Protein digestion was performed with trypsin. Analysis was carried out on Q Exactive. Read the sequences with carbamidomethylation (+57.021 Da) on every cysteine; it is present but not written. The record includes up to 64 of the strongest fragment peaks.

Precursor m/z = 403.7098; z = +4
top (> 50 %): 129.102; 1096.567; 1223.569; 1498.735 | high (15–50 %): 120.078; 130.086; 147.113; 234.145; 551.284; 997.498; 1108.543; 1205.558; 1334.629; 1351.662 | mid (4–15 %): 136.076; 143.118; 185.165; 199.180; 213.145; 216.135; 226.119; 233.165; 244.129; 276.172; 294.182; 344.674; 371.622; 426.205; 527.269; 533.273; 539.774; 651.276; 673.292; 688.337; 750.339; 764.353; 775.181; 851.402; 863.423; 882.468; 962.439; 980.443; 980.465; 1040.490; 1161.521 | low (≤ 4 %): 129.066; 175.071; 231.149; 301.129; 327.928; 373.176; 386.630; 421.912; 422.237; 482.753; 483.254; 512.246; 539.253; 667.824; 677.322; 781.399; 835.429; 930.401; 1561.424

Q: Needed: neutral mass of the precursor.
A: With 1.00728 as the proton mass, (m/z − 1.00728) × 4 = 1610.810 Da.

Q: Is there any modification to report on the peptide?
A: No, there is none to report.

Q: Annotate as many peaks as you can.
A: 147.113 (y1); 294.182 (y2); 422.237 (y3); 551.284 (y4); 688.337 (y5); 344.674 (y5²⁺); 851.402 (y6); 426.205 (y6²⁺); 980.443 (y7); 1108.543 (y8); 1223.569 (y9); 1351.662 (y10); 1498.735 (y11); 129.102 (y1-H2O); 130.086 (y1-NH3); 276.172 (y2-H2O); 533.273 (y4-H2O); 962.439 (y7-H2O); 1205.558 (y9-H2O); 1334.629 (y10-NH3); 667.824 (y10-NH3²⁺); 244.129 (b4-NH3²⁺); 233.165 (a2); 301.129 (internal YH); 120.078 (F immonium); 136.076 (Y immonium)

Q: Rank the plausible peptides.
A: LFKDKEYHEQFK
Confidence: 99%